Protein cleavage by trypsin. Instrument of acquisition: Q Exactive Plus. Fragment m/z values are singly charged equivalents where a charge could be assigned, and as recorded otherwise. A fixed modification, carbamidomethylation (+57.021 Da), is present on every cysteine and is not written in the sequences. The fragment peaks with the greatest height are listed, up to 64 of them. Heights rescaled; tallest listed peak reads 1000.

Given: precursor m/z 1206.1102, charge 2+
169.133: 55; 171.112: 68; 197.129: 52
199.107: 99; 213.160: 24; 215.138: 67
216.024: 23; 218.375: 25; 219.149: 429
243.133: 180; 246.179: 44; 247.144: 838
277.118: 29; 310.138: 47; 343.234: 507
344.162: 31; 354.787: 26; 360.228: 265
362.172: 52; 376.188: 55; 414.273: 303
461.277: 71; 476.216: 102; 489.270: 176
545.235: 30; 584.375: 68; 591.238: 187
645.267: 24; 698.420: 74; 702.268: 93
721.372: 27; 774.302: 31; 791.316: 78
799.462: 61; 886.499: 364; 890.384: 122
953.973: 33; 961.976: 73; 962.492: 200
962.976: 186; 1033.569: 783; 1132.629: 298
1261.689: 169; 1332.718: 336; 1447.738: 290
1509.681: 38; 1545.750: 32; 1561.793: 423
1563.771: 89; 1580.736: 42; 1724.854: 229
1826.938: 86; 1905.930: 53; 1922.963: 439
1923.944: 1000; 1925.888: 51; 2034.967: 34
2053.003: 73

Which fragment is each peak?
* 246.18 = y2
* 343.23 = y3
* 414.27 = y4
* 584.38 = y6
* 698.42 = y7
* 799.46 = y8
* 886.50 = y9
* 1033.57 = y10
* 1132.63 = y11
* 1261.69 = y12
* 1332.72 = y13
* 1447.74 = y14
* 1561.79 = y15
* 1724.85 = y16
* 1922.96 = y18
* 961.98 = y18^2+
* 247.14 = b2
* 360.23 = b3
* 489.27 = b4
* 1905.93 = y18-17
* 2034.97 = y19-17
* 219.15 = a2
* 461.28 = a4
* 169.13 = int. PV-28
* 171.11 = int. GL
* 197.13 = int. PV
* 199.11 = int. PT
* 213.16 = int. VI
* 215.14 = int. IE-28
* 243.13 = int. IE
* 344.16 = int. PTY-18
* 362.17 = int. PTY
* 376.19 = int. EVF
* 476.22 = int. PTYN
* 591.24 = int. PTYND

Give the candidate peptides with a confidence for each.
- FVIEPTYNDAEVFSTNGLAPVK (prob. 0.99)